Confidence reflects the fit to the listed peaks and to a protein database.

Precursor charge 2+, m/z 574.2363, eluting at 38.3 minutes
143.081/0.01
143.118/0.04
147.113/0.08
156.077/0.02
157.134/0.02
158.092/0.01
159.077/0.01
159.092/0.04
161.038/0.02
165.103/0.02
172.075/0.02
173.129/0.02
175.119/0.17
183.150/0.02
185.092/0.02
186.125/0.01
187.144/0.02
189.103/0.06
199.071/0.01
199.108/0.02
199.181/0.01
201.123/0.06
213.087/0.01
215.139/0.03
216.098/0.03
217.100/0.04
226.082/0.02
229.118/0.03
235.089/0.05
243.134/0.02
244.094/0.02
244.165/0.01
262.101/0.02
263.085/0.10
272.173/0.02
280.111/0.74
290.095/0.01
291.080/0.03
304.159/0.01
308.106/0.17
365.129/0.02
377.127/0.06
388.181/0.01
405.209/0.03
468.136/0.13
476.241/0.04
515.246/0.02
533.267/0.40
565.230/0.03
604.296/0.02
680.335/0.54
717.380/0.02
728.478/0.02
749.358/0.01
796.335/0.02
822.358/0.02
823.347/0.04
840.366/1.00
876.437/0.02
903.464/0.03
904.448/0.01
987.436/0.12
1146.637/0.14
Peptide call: C(+57.02)FC(+57.02)FGATER (confidence 99%)
Elemental formula: C48H70N14O15S2; Monoisotopic mass: 1146.4587 Da; Precursor mass error: -0.5 ppm; From protein: Laminin subunit alpha-5 (LAMA5, O15230); Residues: 1628-1636; Protein's organism: Homo sapiens; Precursor neutral mass: 1146.458 Da
Fragment assignments: 158.092 (y1-NH3), 175.119 (y1), 280.111 (a2), 290.095 (b2-H2O), 304.159 (y2), 308.106 (b2), 365.129 (internal-C(+57.02)FG), 388.181 (y3-NH3), 405.209 (y3), 468.136 (b3), 476.241 (y4), 533.267 (y5), 565.230 (parent-H2O^2), 680.335 (y6), 822.358 (y7-H2O), 823.347 (y7-NH3), 840.366 (y7), 987.436 (y8)

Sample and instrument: Organism: Homo sapiens. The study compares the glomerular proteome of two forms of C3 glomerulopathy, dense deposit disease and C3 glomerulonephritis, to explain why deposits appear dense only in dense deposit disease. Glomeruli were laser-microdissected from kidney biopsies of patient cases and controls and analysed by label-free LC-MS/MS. The digestion used trypsin.